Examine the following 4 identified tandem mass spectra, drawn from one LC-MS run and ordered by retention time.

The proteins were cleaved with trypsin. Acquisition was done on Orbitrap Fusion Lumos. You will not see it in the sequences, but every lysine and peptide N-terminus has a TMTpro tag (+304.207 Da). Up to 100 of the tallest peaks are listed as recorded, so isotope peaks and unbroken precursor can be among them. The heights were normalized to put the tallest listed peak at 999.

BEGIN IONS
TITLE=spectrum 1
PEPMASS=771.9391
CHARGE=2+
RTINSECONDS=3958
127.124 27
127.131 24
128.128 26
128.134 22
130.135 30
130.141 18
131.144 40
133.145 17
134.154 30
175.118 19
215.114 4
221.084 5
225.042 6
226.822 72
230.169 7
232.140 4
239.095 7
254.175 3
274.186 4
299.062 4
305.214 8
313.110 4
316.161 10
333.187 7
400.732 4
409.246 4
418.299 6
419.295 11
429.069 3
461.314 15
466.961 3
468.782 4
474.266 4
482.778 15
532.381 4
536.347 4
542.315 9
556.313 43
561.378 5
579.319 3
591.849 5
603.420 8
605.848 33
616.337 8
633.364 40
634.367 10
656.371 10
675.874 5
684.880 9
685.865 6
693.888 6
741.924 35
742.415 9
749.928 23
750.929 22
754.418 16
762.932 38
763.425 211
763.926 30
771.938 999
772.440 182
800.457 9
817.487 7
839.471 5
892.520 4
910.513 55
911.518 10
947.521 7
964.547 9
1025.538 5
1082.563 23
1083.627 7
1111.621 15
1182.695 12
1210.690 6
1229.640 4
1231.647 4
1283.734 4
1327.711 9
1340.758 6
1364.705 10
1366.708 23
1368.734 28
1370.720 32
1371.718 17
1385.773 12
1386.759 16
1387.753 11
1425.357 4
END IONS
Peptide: RGDAIFFVTGR, very strong
PTMs: only the fixed ones
Calculated mass: 1541.8639 Da
Peak identities:
127.124 → tag reporter
127.131 → tag reporter
128.128 → tag reporter
128.134 → tag reporter
130.135 → tag reporter
130.141 → tag reporter
131.144 → tag reporter
133.145 → tag reporter
134.154 → tag reporter
175.118 → y1
215.114 → y2-NH3
232.140 → y2
305.214 → cleaved tag
316.161 → y3-NH3
333.187 → y3
400.732 → b5-NH3 2+
409.246 → b5 2+
461.314 → b1
474.266 → b6-NH3 2+
482.778 → b6 2+
556.313 → b7 2+
579.319 → y5
605.848 → b8 2+
616.337 → b3-NH3
633.364 → b3
634.367 → b3 isotope
656.371 → b9 2+
675.874 → b10-H2O 2+
684.880 → b10 2+
762.932 → parent-H2O 2+
763.425 → parent-NH3 2+
763.926 → parent-NH3 2+ isotope
771.938 → parent 2+
772.440 → parent 2+ isotope
800.457 → b5-NH3
817.487 → b5
839.471 → y7
910.513 → y8
911.518 → y8 isotope
947.521 → b6-NH3
964.547 → b6
1025.538 → y9
1082.563 → y10
1083.627 → a7
1111.621 → b7
1182.695 → a8
1210.690 → b8

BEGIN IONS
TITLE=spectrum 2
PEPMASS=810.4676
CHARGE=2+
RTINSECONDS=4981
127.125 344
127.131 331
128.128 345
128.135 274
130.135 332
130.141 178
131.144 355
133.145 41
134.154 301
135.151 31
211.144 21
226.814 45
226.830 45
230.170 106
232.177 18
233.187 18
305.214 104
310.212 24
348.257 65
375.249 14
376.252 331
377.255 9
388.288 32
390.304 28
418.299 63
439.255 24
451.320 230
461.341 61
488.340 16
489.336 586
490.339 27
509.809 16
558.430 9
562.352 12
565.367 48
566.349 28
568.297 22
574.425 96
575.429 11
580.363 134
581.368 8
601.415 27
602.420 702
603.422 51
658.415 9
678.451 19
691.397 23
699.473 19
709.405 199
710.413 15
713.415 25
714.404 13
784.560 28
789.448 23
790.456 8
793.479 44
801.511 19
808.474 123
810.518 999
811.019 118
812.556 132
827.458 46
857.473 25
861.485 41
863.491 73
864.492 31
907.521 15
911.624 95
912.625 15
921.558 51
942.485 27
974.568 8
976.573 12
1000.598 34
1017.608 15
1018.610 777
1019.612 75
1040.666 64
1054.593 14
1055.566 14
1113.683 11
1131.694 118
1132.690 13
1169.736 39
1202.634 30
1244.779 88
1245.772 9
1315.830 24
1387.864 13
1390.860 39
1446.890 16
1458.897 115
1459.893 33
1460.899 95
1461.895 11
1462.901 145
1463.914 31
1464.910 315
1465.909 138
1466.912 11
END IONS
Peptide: LFIDNFDK, strong
PTMs: only the fixed ones
Calculated mass: 1618.9216 Da
Peak identities:
127.125 → tag reporter
127.131 → tag reporter
128.128 → tag reporter
128.135 → tag reporter
130.135 → tag reporter
130.141 → tag reporter
131.144 → tag reporter
133.145 → tag reporter
134.154 → tag reporter
135.151 → tag reporter
305.214 → cleaved tag
390.304 → a1
418.299 → b1
451.320 → y1
565.367 → b2
566.349 → y2
678.451 → b3
713.415 → y3
793.479 → b4
827.458 → y4
907.521 → b5
942.485 → y5
1054.593 → b6
1055.566 → y6
1202.634 → y7
Probably mixed in: ALLPLVEEK (2+), giving b2 489.336, y2 580.363, b3 602.420, b4 699.473, y3 709.405, y4 808.474, b5 812.556, b6 911.624, y5 921.558, y6 1018.610, b7 1040.666, y7 1131.694, y8 1244.779

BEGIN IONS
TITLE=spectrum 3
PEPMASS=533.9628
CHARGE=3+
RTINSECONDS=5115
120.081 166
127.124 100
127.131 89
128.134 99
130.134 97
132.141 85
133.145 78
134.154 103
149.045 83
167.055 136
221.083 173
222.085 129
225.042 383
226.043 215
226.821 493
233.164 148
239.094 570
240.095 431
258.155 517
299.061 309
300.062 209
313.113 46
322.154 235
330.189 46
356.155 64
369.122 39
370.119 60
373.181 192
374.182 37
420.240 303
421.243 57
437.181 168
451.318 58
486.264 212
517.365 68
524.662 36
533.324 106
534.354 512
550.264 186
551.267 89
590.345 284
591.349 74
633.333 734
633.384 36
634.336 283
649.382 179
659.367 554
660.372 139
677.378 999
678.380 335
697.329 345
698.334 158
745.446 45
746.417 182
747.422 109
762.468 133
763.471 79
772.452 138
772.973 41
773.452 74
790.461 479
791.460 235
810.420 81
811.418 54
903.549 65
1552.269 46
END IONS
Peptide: DLGSLIFIDM[Oxidation]R, very strong
PTMs: oxidation on M10
Calculated mass: 1598.8663 Da
Peak identities:
120.081 → imm F
127.124 → tag reporter
127.131 → tag reporter
128.134 → tag reporter
130.134 → tag reporter
132.141 → tag reporter
133.145 → tag reporter
134.154 → tag reporter
258.155 → y2-CH4SO
322.154 → y2
373.181 → y3-CH4SO
374.182 → y3-CH4SO isotope
420.240 → b1
421.243 → b1 isotope
437.181 → y3
486.264 → y4-CH4SO
550.264 → y4
551.267 → y4 isotope
590.345 → b3
591.349 → b3 isotope
633.333 → y5-CH4SO
634.336 → y5-CH4SO isotope
649.382 → a4
659.367 → b4-H2O
660.372 → b4-H2O isotope
677.378 → b4
678.380 → b4 isotope
697.329 → y5
698.334 → y5 isotope
746.417 → y6-CH4SO
747.422 → y6-CH4SO isotope
762.468 → a5
763.471 → a5 isotope
772.452 → b5-H2O
773.452 → b5-H2O isotope
790.461 → b5
791.460 → b5 isotope
810.420 → y6
811.418 → y6 isotope
903.549 → b6

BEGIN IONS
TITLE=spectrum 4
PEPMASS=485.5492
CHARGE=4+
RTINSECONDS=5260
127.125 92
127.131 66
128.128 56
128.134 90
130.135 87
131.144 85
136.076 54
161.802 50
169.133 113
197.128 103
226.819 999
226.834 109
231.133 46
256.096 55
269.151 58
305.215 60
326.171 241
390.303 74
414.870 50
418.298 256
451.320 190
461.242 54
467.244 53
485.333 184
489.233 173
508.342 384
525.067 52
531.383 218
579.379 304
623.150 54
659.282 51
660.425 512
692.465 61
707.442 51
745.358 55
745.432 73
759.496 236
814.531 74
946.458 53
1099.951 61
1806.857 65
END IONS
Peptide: LIEVPVEYIAGK, very strong
PTMs: only the fixed ones
Calculated mass: 1938.1687 Da
Peak identities:
127.125 → tag reporter
127.131 → tag reporter
128.128 → tag reporter
128.134 → tag reporter
130.135 → tag reporter
131.144 → tag reporter
136.076 → imm Y
169.133 → internal-VP-CO
197.128 → internal-VP
305.215 → cleaved tag
326.171 → internal-EVP
390.303 → a1
418.298 → b1
451.320 → y1
489.233 → internal-PVEY
508.342 → y2
531.383 → b2
579.379 → y3
660.425 → b3
692.465 → y4
759.496 → b4